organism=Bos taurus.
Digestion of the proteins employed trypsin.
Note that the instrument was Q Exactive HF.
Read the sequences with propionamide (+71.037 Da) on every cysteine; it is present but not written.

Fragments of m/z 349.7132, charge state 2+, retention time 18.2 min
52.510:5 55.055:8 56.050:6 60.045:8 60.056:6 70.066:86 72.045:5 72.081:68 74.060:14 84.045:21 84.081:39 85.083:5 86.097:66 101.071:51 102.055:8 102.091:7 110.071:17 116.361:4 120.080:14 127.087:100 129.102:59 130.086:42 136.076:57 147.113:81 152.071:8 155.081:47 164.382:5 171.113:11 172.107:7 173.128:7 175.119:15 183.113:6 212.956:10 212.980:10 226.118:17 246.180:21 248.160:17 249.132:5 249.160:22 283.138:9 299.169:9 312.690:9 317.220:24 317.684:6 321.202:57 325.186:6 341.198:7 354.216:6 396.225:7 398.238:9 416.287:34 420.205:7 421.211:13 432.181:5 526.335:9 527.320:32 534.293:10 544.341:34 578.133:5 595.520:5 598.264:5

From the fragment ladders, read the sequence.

The precursor has m/z 349.7132 and charge 2+, which gives a neutral mass of 697.412 Da.

y ions, from the C-terminus, starting at water plus a proton (19.018):
y1 147.113: +128.095 = K
y2 246.180: +99.067 = V
y3 317.220: +71.040 = A
y4 416.287: +99.067 = V
y5 544.341: +128.054 = Q
From the last y ion to the whole peptide (MH+): 154.08 = maybe G + P; order not shown

b series (read from the N-terminus; start 1.007, a proton):
b2 155.081: +154.074 = maybe G + P; order not shown
b3 283.138: +128.057 = Q

Combined: [154.074 Da]QVAVK. These steps give only the mass of each gap.

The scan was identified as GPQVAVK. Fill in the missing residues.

GP weighs 154.074, for the gap of 154.074.
The whole peptide comes to 697.412 Da, against 697.412 measured.

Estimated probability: 99%
Fragment matches: y1 147.113, y2 246.180, y3 317.220, y4 416.287, y5 544.341, y6++ 321.202, b2 155.081, b3 283.138, y1-H2O 129.102, y1-NH3 130.086, y5-NH3 527.320, y6-NH3++ 312.690, b6-H2O 534.293, a2 127.087, precursor-NH3++ 341.198, int(VA) 171.113, int(PQ) 226.118, int(QVA) 299.169, int(PQV) 325.186, int(PQVA) 396.225, int(QVAV) 398.238, imm(P) 70.066, imm(V) 72.081, imm(Q-NH3) 84.045, imm(K-NH3) 84.081, imm(Q) 101.071, imm(K-NH3) M+1 85.083